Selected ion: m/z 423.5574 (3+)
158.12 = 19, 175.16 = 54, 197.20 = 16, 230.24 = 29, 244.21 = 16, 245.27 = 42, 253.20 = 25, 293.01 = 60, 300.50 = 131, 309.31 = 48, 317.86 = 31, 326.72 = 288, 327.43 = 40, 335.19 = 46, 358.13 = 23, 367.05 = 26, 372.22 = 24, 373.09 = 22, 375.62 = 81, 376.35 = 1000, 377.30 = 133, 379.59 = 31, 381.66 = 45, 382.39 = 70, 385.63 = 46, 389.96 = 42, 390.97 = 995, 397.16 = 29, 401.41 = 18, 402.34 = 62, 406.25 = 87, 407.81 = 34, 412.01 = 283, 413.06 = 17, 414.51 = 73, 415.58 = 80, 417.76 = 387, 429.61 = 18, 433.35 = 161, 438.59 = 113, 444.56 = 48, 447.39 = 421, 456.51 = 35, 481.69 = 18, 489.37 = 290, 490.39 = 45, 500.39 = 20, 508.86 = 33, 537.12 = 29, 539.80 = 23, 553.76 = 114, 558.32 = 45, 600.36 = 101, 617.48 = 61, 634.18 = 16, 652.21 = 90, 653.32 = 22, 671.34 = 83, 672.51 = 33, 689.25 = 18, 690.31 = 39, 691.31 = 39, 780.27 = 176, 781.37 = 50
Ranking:
- DHHFDQIK(tmt): confident, 98%
PTMs: a TMT 6/10/11-plex tag on K8
Molecular formula: C54[13C]4H86N15[15N]O16
Theoretical neutral mass: 1267.6512 Da
Mass error: -0.7 ppm
Intensity explained: 62%
Bond coverage: 4 of 7
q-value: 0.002
From protein: Plant auxin-responsive GH3 (PAPYR_1798, A0ABQ8UVT7)
Precursor neutral mass: 1267.650 Da
Interpreted peaks: b2 (253.20), b5^2 (326.72), y1 (376.35), y1 isotope (377.30), b6^2 (390.97), prec-18^3 (417.76), b7^2 (447.39), y2 (489.37), y2 isotope (490.39), y6^2 (508.86), y3-17 (600.36), y3 (617.48), b5 (652.21), b5 isotope (653.32), b6 (780.27), b6 isotope (781.37)

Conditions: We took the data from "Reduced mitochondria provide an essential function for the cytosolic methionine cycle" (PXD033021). Sampled organism(s): Paratrimastix pyriformis. The sample: material: cells; tmt channels: differential centrifugation subcellular fractions (LOPIT). Digest: trypsin. Peptides were fragmented with CID and the spectra were recorded on Orbitrap Fusion. Fragment tolerance: 0.5 m/z.